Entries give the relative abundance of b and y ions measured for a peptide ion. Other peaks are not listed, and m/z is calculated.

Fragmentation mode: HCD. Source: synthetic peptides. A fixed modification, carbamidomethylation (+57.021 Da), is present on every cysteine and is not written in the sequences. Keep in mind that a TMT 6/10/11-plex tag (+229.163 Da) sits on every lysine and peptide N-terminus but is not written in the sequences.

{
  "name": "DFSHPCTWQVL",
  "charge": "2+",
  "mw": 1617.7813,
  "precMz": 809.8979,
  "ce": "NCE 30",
  "peaks": {"132.102": [3, "y1"], "231.170": [2, "y2"], "345.197": [15, "b1"], "359.229": [3, "y3"], "407.208": [2, "b5²⁺"], "487.224": [18, "b6²⁺"], "537.747": [27, "b7²⁺"], "579.298": [14, "b3"], "630.787": [25, "b8²⁺"], "694.816": [100, "b9²⁺"], "716.357": [69, "b4"], "744.351": [35, "b10²⁺"], "903.439": [8, "y7"], "973.440": [4, "b6"], "1074.488": [4, "b7"], "1260.567": [3, "b8"]}
}

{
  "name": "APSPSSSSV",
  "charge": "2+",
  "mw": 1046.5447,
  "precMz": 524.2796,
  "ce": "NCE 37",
  "peaks": {"118.086": [14, "y1"], "205.118": [36, "y2"], "292.150": [5, "y3"], "301.207": [28, "b1"], "485.292": [100, "b3"], "669.377": [32, "b5"], "756.409": [24, "b6"], "843.441": [11, "b7"]}
}

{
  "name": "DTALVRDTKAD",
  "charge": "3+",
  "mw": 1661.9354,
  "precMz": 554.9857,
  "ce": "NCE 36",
  "peaks": {"134.045": [2, "y1"], "205.082": [12, "y2"], "345.197": [40, "b1"], "443.271": [33, "b6²⁺"], "446.245": [9, "b2"], "467.761": [5, "y6²⁺"], "500.785": [60, "b7²⁺"], "517.282": [74, "b3"], "562.340": [23, "y3"], "609.356": [9, "y9²⁺"], "630.366": [100, "b4"], "659.880": [81, "y10²⁺"], "663.387": [42, "y4"], "729.434": [23, "b5"], "778.414": [47, "y5"]}
}

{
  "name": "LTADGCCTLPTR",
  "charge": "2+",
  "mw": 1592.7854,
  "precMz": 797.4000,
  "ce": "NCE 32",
  "peaks": {"175.119": [20, "y1"], "276.167": [2, "y2"], "343.254": [40, "b1"], "373.219": [20, "y3"], "444.302": [13, "b2"], "486.303": [6, "y4"], "515.339": [13, "b3"], "587.351": [3, "y5"], "630.366": [81, "b4"], "687.387": [6, "b5"], "747.382": [5, "y6"], "847.418": [5, "b6"], "964.434": [100, "y8"], "1007.449": [4, "b7"], "1079.461": [22, "y9"], "1108.496": [14, "b8"], "1150.498": [15, "y10"], "1221.581": [19, "b9"], "1251.546": [43, "y11"], "1419.681": [9, "b11"]}
}

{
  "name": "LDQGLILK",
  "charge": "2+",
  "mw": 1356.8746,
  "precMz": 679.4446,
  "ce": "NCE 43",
  "peaks": {"343.254": [32, "b1"], "376.276": [65, "y1"], "458.281": [100, "b2"], "489.360": [52, "y2"], "586.340": [22, "b3"], "602.444": [27, "y3"], "643.361": [51, "b4"], "715.528": [7, "y4"], "756.445": [66, "b5"], "772.549": [16, "y5"], "869.529": [31, "b6"], "900.608": [14, "y6"], "982.613": [12, "b7"], "1015.635": [11, "y7"]}
}

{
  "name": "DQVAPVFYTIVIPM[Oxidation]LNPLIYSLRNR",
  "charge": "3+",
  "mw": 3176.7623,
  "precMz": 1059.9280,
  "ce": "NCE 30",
  "peaks": {"175.119": [14, "y1"], "345.197": [43, "b1"], "473.256": [29, "b2"], "566.335": [14, "y9²⁺"], "572.324": [43, "b3"], "643.361": [100, "b4"], "801.943": [43, "y13²⁺"], "839.482": [43, "b6"], "986.551": [43, "b7"], "1131.663": [14, "y9"], "1149.614": [14, "b8"], "1250.662": [14, "b9"], "1268.211": [57, "y21²⁺"], "1303.730": [43, "y22²⁺"], "1353.264": [14, "y23²⁺"], "1417.293": [14, "y24²⁺"], "1462.814": [29, "b11"], "1575.898": [29, "b12"], "1602.878": [29, "y13"]}
}

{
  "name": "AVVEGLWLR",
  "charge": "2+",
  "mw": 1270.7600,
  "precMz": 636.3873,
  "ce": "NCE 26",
  "peaks": {"175.119": [95, "y1"], "301.207": [27, "b1"], "400.276": [57, "b2"], "499.344": [14, "b3"], "628.387": [100, "b4"], "644.388": [78, "y5"], "798.492": [62, "b6"], "872.499": [51, "y7"], "971.567": [27, "y8"], "984.572": [64, "b7"], "1097.656": [57, "b8"]}
}

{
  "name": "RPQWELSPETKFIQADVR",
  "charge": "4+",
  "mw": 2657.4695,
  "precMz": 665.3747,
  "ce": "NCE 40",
  "peaks": {"175.119": [25, "y1"], "193.639": [1, "b1²⁺"], "274.187": [100, "y2"], "306.195": [2, "b3²⁺"], "386.271": [6, "b1"], "389.214": [2, "y3"], "399.235": [2, "b4²⁺"], "460.251": [2, "y4"], "463.756": [25, "b5²⁺"], "483.324": [2, "b2"], "520.298": [8, "b6²⁺"], "563.814": [13, "b7²⁺"], "588.310": [5, "y5"], "603.364": [1, "y8²⁺"], "604.345": [12, "b11³⁺"], "611.383": [2, "b3"], "612.340": [2, "b8²⁺"], "653.368": [11, "b12³⁺"], "653.888": [4, "y9²⁺"], "676.862": [5, "b9²⁺"], "691.063": [4, "b13³⁺"], "701.394": [5, "y6"], "718.409": [3, "y10²⁺"], "727.385": [2, "b10²⁺"], "733.749": [3, "b14³⁺"], "766.935": [9, "y11²⁺"], "795.770": [8, "b16³⁺"], "797.462": [2, "b4"], "810.451": [5, "y12²⁺"], "848.462": [8, "y7"], "866.993": [3, "y13²⁺"], "906.014": [3, "b11²⁺"], "926.505": [8, "b5"], "931.515": [2, "y14²⁺"], "979.549": [3, "b12²⁺"], "1036.091": [1, "b13²⁺"], "1039.589": [3, "b6"], "1126.621": [6, "b7"], "1352.716": [2, "b9"]}
}

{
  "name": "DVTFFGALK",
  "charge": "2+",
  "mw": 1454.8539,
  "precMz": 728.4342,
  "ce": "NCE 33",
  "peaks": {"345.197": [100, "b1"], "376.276": [83, "y1"], "444.266": [75, "b2"], "489.360": [45, "y2"], "545.313": [68, "b3"], "560.397": [24, "y3"], "617.418": [95, "y4"], "692.382": [73, "b4"], "764.487": [84, "y5"], "839.450": [46, "b5"], "896.472": [23, "b6"], "911.555": [46, "y6"], "967.509": [42, "b7"], "1012.603": [59, "y7"], "1080.593": [30, "b8"], "1111.671": [26, "y8"]}
}

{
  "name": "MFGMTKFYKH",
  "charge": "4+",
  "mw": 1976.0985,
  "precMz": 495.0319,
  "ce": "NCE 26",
  "peaks": {"156.077": [37, "y1"], "257.171": [5, "y2²⁺"], "338.703": [5, "y3²⁺"], "361.211": [2, "b1"], "412.237": [7, "y4²⁺"], "427.929": [3, "y6³⁺"], "490.616": [1, "y8³⁺"], "508.279": [1, "b2"], "513.335": [26, "y2"], "539.639": [2, "y9³⁺"], "565.301": [10, "b3"], "577.827": [30, "b6²⁺"], "590.866": [5, "y5²⁺"], "608.017": [100, "b9³⁺"], "641.390": [6, "y6²⁺"], "651.361": [15, "b7²⁺"], "676.398": [5, "y3"], "696.341": [4, "b4"], "732.893": [3, "b8²⁺"], "823.466": [2, "y4"]}
}

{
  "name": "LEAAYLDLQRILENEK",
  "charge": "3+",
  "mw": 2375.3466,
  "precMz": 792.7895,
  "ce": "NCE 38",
  "peaks": {"343.254": [45, "b1"], "376.276": [44, "y1"], "472.297": [61, "b2"], "505.318": [19, "y2"], "543.334": [41, "b3"], "565.840": [4, "y7²⁺"], "614.371": [66, "b4"], "619.361": [37, "y3"], "629.869": [5, "y8²⁺"], "686.411": [100, "y9²⁺"], "701.898": [16, "b10²⁺"], "743.925": [3, "y10²⁺"], "748.404": [31, "y4"], "758.440": [4, "b11²⁺"], "777.434": [56, "b5"], "800.467": [4, "y11²⁺"], "814.982": [3, "b12²⁺"], "861.488": [41, "y5"], "879.504": [8, "b13²⁺"], "881.999": [8, "y12²⁺"], "890.518": [20, "b6"], "917.517": [12, "y13²⁺"], "936.525": [4, "b14²⁺"], "953.036": [18, "y14²⁺"], "974.572": [26, "y6"], "1001.046": [9, "b15²⁺"], "1005.545": [93, "b7"], "1017.557": [24, "y15²⁺"], "1118.630": [14, "b8"], "1246.688": [6, "b9"], "1258.732": [4, "y8"], "1371.816": [6, "y9"], "1486.843": [4, "y10"], "1599.927": [4, "y11"], "1762.990": [2, "y12"]}
}

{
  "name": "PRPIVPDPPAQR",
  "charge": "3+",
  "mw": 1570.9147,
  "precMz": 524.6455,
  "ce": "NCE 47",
  "peaks": {"175.119": [26, "y1"], "236.137": [3, "y4²⁺"], "242.166": [8, "b2²⁺"], "284.664": [7, "y5²⁺"], "290.692": [5, "b3²⁺"], "303.178": [2, "y2"], "347.234": [13, "b4²⁺"], "374.215": [5, "y3"], "396.768": [10, "b5²⁺"], "445.295": [3, "b6²⁺"], "471.267": [24, "y4"], "483.324": [4, "b2"], "502.808": [29, "b7²⁺"], "568.320": [100, "y5"], "580.377": [2, "b3"], "693.461": [7, "b4"], "792.529": [4, "b5"], "1004.609": [5, "b7"]}
}

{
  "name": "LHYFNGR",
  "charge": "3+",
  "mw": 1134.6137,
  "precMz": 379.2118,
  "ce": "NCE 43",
  "peaks": {"175.119": [23, "y1"], "232.140": [12, "y2"], "240.660": [4, "b2²⁺"], "343.254": [100, "b1"], "346.183": [23, "y3"], "480.313": [25, "b2"], "493.252": [25, "y4"], "656.315": [5, "y5"]}
}